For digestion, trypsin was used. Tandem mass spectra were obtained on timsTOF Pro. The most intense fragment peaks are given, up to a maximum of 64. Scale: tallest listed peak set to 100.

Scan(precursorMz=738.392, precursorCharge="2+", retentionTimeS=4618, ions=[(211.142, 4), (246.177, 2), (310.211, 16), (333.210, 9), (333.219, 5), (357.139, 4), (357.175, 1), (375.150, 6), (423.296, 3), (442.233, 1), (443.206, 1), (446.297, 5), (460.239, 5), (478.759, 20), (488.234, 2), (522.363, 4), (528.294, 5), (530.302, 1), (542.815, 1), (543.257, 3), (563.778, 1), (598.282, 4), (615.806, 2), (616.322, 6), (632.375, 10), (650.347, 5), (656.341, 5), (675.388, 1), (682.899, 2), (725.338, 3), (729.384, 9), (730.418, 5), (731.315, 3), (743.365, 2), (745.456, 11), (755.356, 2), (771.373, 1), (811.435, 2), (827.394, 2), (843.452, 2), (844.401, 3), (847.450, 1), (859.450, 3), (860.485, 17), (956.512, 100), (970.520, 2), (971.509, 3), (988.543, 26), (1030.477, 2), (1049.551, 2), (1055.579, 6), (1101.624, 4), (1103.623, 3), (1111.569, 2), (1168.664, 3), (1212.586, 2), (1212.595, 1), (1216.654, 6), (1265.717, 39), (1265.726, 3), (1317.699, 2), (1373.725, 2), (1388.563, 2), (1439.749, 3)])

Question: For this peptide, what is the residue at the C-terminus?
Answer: K = lysine.

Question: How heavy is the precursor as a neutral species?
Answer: A neutral mass of 1474.769 Da follows from (m/z − 1.00728) × 2.

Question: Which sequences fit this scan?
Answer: TGTDLQDLWISVK
Estimated confidence: high

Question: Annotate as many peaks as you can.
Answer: 246.177: y2; 333.210: y3; 446.297: y4; 632.375: y5; 745.456: y6; 860.485: y7; 988.543: y8; 1101.624: y9; 1216.654: y10; 1317.699: y11; 375.150: b4; 488.234: b5; 731.315: b7; 844.401: b8; 1030.477: b9; 843.452: y7-NH3; 970.520: y8-H2O; 971.509: y8-NH3; 650.347: y11-H2O++; 357.139: b4-H2O; 598.282: b6-H2O; 1212.586: b11-H2O; 460.239: a5; 729.384: precursor-H2O++; 357.175: int DLQ; 543.257: int QDLW